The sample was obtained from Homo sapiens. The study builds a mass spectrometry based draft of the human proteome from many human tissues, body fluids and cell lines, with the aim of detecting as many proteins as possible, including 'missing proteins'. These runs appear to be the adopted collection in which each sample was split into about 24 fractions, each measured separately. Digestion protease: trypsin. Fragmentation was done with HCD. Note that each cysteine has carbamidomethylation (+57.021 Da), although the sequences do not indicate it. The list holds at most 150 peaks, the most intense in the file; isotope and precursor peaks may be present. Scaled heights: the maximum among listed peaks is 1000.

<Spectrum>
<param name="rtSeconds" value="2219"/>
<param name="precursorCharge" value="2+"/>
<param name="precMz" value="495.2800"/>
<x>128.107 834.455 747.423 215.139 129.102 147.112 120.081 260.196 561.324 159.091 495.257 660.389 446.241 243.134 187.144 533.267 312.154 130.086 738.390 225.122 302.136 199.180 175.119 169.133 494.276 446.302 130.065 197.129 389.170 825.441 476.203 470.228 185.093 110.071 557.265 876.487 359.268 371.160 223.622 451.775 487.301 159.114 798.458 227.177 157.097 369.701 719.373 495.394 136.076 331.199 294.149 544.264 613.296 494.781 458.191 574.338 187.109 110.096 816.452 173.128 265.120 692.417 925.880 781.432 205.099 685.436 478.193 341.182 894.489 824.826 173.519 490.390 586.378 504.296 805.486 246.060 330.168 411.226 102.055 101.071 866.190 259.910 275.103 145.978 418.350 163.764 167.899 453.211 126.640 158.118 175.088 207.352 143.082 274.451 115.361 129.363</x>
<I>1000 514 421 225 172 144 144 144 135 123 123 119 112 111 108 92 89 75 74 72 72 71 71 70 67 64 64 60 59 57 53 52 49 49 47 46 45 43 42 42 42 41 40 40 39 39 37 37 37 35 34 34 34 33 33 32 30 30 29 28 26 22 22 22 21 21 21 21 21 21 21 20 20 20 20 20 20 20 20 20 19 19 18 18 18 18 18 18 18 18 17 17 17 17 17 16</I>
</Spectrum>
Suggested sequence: [+42.0106]-LSSVDSVLK 99%
Modifications: acetylation on the N-terminus
Formula: C43H76N10O16
Error: +1.4 ppm
Matched intensity: 56%
Backbone bonds with an ion: 8 of 8
From protein: Nck-associated protein 1 (NCKAP1, Q9Y2A7)
Measured neutral mass: 988.545 Da
Order not fixed by the main ion series: none
Marked peaks: 128.107: a1; 129.102: y1-H2O; 130.086: y1-NH3; 147.112: y1; 159.114: int SV-CO; 187.109: int SV; 215.139: a2; 225.122: b2-H2O; 243.134: b2; 260.196: y2; 302.136: int SVD; 312.154: b3-H2O; 330.168: b3; 359.268: y3; 411.226: b4-H2O; 446.302: y4; 544.264: b5; 561.324: y5; 660.389: y6; 747.423: y7; 816.452: y8-H2O; 825.441: b8-H2O; 834.455: y8